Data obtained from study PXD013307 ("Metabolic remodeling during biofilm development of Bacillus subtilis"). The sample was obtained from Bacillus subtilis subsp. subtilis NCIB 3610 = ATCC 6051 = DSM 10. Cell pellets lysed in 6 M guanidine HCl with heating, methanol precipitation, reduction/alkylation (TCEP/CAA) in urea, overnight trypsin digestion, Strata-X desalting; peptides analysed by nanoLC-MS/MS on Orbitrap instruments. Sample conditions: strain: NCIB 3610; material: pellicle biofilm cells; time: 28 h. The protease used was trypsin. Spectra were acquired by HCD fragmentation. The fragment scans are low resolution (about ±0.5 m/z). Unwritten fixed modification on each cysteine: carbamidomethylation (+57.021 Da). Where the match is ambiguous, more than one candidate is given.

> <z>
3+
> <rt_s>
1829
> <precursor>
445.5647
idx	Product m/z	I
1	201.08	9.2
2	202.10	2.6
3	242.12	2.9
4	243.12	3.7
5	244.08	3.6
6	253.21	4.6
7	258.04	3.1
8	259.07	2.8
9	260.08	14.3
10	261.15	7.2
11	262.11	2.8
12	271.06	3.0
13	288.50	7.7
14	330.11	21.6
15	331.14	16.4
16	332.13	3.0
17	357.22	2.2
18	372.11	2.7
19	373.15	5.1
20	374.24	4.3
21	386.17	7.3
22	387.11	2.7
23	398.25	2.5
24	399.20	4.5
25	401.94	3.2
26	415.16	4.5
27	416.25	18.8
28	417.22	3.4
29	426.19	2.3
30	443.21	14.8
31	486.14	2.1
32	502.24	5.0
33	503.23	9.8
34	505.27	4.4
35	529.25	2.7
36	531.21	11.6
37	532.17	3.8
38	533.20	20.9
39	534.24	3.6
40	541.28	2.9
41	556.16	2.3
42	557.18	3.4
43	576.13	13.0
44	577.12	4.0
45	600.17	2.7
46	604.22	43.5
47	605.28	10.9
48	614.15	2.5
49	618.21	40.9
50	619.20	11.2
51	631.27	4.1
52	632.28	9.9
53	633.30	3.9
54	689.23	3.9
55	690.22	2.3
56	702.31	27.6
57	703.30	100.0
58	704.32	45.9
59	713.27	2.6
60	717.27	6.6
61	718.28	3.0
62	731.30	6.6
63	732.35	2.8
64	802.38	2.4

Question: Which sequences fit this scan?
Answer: NRDFALSDQIR
Estimated confidence: firm, 99%
Lower-ranked matches: none

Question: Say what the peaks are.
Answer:
ion	m/z
a2	243.12
b2	271.06
b3	386.17
b3 13C	387.11
y3-NH3	399.20
y3	416.25
y3 13C	417.22
y4	531.21
y4 13C	532.17
b4	533.20
b4 13C	534.24
b5	604.22
b5 13C	605.28
y5	618.21
y5 13C	619.20
b6	717.27
b6 13C	718.28
y6	731.30
y6 13C	732.35
y7	802.38

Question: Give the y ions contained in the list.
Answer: y3, y4, y5, y6 and y7.

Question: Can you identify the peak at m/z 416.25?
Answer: m/z 416.25 is due to y3, that is, the last 3 residues (QIR), charge 1+.